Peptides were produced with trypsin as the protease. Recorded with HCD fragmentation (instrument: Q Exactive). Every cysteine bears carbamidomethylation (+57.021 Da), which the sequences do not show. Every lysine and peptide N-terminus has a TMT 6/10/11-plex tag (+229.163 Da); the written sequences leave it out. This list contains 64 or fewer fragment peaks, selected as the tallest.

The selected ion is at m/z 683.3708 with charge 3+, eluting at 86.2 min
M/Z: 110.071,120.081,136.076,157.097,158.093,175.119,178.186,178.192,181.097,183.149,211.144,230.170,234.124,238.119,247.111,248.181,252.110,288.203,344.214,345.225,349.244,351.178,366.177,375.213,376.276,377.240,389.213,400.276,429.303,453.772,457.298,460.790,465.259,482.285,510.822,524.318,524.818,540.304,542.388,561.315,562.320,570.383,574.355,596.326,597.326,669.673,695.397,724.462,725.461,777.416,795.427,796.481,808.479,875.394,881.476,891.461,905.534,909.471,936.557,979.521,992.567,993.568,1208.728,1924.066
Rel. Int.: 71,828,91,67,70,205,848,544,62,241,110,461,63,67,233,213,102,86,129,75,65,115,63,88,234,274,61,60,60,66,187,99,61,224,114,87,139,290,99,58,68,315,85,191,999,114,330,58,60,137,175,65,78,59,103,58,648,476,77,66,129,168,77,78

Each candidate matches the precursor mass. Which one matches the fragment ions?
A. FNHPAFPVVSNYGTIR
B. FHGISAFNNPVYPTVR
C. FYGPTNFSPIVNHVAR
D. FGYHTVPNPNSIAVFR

C fits best. b and y ions that find a matching peak: 4 for A, 2 for B, 13 for C and 3 for D.

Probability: 0.99
Marked peaks:
- y1 +R, 175.119
- y3 +VA, 345.225
- y4 +H, 482.285
- y5 +N, 596.326
- y6 +V, 695.397
- y7 +I, 808.479
- y8 +P, 905.534
- y9 +S, 992.567
- b1 +F, 377.240
- b2 +Y, 540.304
- b3 +G, 597.326
- b5 +PT, 795.427
- b6 +N, 909.471
- y1-NH3, 158.093
- y4-NH3, 465.259
- y10-H2O^2+, 561.315
- b5-H2O, 777.416
- b6-H2O, 891.461
- a1, 349.244
- a6, 881.476
- internal-PI-CO, 183.149
- internal-PI, 211.144
- internal-NH, 252.110
- internal-VNH, 351.178
- imm. H, 110.071
- imm. F, 120.081
- imm. Y, 136.076
- intact tag, 230.170